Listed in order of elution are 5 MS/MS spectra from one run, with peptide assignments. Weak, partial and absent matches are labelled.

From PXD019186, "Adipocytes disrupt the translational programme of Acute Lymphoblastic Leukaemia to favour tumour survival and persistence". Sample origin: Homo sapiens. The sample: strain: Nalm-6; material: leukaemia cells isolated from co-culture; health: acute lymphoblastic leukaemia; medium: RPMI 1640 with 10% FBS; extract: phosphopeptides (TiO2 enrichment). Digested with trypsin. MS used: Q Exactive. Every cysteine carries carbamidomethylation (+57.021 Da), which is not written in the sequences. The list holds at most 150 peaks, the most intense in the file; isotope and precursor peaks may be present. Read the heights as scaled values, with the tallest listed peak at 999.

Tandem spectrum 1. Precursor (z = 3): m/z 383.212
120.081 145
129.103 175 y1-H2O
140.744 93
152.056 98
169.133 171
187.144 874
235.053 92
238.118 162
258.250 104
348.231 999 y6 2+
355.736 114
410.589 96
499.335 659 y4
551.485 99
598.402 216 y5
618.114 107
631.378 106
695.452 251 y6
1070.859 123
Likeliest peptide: T(ph)ISAPVVRPK 0.50; or TIS(ph)APVVRPK 0.35
Taxon: Homo sapiens

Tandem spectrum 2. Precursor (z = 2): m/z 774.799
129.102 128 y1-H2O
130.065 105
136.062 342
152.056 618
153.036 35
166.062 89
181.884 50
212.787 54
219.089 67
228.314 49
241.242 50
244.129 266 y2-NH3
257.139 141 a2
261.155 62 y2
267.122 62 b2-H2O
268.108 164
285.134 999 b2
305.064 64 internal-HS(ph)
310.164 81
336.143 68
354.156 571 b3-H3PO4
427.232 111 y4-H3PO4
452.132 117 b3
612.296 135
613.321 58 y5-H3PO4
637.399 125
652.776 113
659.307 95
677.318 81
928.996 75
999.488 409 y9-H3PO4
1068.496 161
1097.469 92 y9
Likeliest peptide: FHS(ph)PSTTWS(ph)PNK 0.60; or FHS(ph)PS(ph)TTWSPNK 0.15; or FHS(ph)PSTT(ph)WSPNK 0.10; or FHS(ph)PST(ph)TWSPNK 0.10
Taxon: Homo sapiens

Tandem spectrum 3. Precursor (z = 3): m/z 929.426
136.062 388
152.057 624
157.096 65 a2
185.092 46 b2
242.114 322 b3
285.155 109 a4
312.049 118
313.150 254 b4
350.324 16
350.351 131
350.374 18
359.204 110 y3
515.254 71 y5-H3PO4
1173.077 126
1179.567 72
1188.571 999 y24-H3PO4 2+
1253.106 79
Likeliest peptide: SPGAPSAGEAEARPSPSTTPLPDSS(ph)PSR 0.35; or SPGAPSAGEAEARPSPSTTPLPDS(ph)SPSR 0.10

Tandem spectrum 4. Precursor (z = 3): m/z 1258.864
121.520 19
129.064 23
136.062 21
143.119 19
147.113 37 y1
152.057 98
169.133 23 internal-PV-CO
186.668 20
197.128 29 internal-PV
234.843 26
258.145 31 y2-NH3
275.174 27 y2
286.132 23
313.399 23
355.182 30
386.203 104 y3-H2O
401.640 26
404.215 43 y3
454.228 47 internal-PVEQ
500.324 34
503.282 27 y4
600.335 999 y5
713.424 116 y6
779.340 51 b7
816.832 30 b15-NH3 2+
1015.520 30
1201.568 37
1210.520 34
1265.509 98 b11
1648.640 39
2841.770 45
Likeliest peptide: NGFPHPEPDCNPSEAASEESNS(ph)EIEQEIPVEQK 0.25; or NGFPHPEPDCNPSEAASEES(ph)NSEIEQEIPVEQK 0.20; or NGFPHPEPDCNPS(ph)EAASEESNSEIEQEIPVEQK 0.20; or NGFPHPEPDCNPSEAAS(ph)EESNSEIEQEIPVEQK 0.20
Taxon: Homo sapiens

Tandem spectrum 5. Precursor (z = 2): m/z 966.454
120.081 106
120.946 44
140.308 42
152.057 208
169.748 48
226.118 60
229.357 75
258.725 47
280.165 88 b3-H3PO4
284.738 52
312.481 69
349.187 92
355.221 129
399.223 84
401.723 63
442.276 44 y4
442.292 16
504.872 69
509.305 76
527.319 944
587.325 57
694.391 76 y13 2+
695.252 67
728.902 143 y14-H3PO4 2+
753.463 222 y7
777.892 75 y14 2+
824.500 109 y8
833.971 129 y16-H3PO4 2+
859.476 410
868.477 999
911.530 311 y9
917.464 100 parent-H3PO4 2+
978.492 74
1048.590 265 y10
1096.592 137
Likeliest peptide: S(ph)PIS(ph)PELHSAPLTPVAR 0.99
Chemical formula: C79H132N22O30P2
Theoretical neutral mass: 1930.8955 Da
Taxon: Homo sapiens